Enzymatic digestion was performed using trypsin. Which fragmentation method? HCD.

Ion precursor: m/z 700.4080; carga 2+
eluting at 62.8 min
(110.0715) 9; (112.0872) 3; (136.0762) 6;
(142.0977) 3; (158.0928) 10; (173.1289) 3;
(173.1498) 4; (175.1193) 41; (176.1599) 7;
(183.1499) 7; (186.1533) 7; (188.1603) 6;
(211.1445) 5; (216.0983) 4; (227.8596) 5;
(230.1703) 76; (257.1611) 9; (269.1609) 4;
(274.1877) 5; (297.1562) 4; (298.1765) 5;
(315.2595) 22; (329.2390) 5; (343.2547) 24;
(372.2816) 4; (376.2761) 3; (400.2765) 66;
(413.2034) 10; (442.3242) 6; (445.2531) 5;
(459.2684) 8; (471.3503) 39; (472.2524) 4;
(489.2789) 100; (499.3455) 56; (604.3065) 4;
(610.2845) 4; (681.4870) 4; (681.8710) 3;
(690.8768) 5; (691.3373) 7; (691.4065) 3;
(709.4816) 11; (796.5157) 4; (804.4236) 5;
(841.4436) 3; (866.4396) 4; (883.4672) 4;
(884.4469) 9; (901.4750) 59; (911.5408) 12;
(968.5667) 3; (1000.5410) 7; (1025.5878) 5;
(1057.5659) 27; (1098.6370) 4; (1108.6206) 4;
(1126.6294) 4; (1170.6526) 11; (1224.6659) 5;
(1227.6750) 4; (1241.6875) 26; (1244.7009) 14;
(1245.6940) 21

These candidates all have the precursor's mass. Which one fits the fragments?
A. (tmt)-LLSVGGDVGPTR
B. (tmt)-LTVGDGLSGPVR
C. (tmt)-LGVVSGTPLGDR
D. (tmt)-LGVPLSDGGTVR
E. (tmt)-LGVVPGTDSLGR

D fits best. The number of matched b and y ions is 3 for A, 5 for B, 7 for C, 18 for D and 8 for E.

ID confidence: confident, 99%
Assigned peaks: 489.2789: y5 | 230.1703: whole tag | 400.2765: b2 | 901.4750: y9 | 499.3455: b3 | 175.1193: y1 | 471.3503: a3 | 1057.5659: y11 | 343.2547: b1 | 315.2595: a1 | 911.5408: b7 | 709.4816: b5 | 413.2034: internal-PLSD | 158.0928: y1-NH3 | 884.4469: y9-NH3 | 257.1611: y2-NH3 | 691.3373: y7 | 183.1499: internal-PL-CO | 1000.5410: y10 | 1025.5878: b9 | 298.1765: internal-PLS | 211.1445: internal-PL | 804.4236: y8 | 274.1877: y2 | 216.0983: internal-GGT | 1126.6294: b10 | 1098.6370: a10 | 372.2816: a2 | 604.3065: y6 | 681.4870: a5 | 796.5157: b6 | 472.2524: y5-NH3 | 883.4672: y9-H2O | 1108.6206: b10-H2O | 112.0872: Imm-R-NH3 | 691.4065: prec-H2O^2 | 968.5667: b8